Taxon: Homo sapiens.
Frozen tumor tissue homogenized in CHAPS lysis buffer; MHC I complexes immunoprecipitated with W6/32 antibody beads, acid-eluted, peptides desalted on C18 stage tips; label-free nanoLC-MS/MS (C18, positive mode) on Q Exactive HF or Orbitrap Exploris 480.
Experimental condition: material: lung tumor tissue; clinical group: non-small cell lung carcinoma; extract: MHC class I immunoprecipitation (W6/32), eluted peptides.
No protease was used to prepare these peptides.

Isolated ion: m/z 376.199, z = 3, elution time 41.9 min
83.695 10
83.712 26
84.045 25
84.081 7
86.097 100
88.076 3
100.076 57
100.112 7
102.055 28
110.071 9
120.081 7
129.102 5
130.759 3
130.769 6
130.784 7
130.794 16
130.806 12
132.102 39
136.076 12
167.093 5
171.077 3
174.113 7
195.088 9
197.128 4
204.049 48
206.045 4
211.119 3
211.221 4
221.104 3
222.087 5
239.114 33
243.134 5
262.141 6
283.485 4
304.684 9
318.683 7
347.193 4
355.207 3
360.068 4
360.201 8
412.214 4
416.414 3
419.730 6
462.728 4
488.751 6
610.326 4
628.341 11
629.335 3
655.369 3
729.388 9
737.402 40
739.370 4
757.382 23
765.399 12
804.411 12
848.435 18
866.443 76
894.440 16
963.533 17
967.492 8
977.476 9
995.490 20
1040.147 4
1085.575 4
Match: THQRITEEL, probability 99%
Modifications: none
Bonds covered: 6 of 8
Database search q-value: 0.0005
Taxon: Homo sapiens
Order not fixed by the main ion series: T1-H2, Q3-R4
Peaks accounted for: 84.045 (Imm-E-18), 86.097 (Imm-L/I), 102.055 (Imm-E), 110.071 (Imm-H), 132.102 (y1), 211.119 (a2), 221.104 (b2-18), 239.114 (b2), 243.134 (y2-18), 262.141 (b4^2), 318.683 (b5^2), 360.201 (b6-18^2), 737.402 (b6), 848.435 (b7-18), 866.443 (b7), 967.492 (a8), 977.476 (b8-18), 995.490 (b8)